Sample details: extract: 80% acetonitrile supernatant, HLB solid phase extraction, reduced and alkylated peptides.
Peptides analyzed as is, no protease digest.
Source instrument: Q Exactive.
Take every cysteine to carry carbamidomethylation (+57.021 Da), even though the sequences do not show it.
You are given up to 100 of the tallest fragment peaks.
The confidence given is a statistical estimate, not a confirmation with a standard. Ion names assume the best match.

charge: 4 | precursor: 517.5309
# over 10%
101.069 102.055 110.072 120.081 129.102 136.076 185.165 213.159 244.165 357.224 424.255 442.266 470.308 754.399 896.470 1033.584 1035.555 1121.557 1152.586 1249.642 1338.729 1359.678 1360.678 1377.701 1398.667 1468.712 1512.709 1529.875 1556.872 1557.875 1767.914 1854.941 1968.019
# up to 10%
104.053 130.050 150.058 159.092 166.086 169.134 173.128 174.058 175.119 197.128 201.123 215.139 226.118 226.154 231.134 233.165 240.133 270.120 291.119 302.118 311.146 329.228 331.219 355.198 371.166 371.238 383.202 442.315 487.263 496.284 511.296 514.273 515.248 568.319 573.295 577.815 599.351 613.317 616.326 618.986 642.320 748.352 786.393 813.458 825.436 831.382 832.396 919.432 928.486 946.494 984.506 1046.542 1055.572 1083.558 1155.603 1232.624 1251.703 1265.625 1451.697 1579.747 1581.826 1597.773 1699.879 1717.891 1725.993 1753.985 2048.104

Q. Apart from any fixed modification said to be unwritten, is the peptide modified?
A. No, none.

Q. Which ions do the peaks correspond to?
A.
y3 270.120
y4 383.202
y5 511.296
y6 568.319
y7 754.399
y8 825.436
y9 896.470
y12 1251.703
y13 1338.729
y17 1767.914
y18 1854.941
y18+++ 618.986
y19 1968.019
y19++ 984.506
b2 213.159
b12-NH3++ 613.317
a2 185.165
imm. E 102.055
imm. H 110.072
imm. W 159.092

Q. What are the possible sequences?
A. VLSGEDKSNIKAAWGKIGGH (99%)

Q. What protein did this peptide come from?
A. Hemoglobin subunit alpha (Hba, P01942), residues 2 to 21; number of other genes with the same peptide: 5.

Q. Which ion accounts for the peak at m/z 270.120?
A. It is y3 at m/z 270.120: the last 3 residues (GGH), charge 1+.

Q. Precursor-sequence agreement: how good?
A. Since the calculated m/z is 517.5300, the error works out to +1.7 ppm.